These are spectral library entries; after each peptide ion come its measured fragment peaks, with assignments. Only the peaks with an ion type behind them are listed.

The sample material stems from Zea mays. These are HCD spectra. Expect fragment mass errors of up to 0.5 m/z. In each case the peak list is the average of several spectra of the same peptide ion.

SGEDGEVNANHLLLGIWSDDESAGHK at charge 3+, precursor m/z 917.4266
(412.32,14) (y4)
(566.48,21) (y10^2+)
(612.54,21) (b12^2+)
(628.40,23) (y6)
(674.45,15) (b7)
(743.45,30) (y7)
(810.63,9) (b16^2+)
(858.48,43) (y8)
(945.50,94) (y9)
(1113.54,15) (y10-H2O)
(1131.56,100) (y10)
(1132.52,60) (y10 isotope)
(1244.67,13) (y11)
(1301.68,62) (y12)
(1336.67,18) (b13)
(1337.72,13) (b13 isotope)
(1414.76,31) (y13)
(1415.81,19) (y13 isotope)
(1506.79,16) (b15)
(1527.86,16) (y14)
(1528.85,12) (y14 isotope)
Confidence: almost certain

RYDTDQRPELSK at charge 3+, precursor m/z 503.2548
(244.08,9) (y6^3+)
(347.19,9) (y3)
(429.30,81) (y7^2+)
(435.12,21) (b3)
(497.41,9) (parent-H2O^3+)
(537.29,11) (y9^2+)
(573.30,11) (y5)
(581.38,74) (b9^2+)
(634.20,16) (b5-NH3)
(635.35,6) (b5-NH3 isotope)
(651.22,100) (b5)
(652.19,33) (b5 isotope)
(667.38,31) (y11-H2O^2+)
(672.51,23) (b11-H2O^2+)
(681.47,43) (b11^2+)
(729.32,9) (y6)
Confidence: almost certain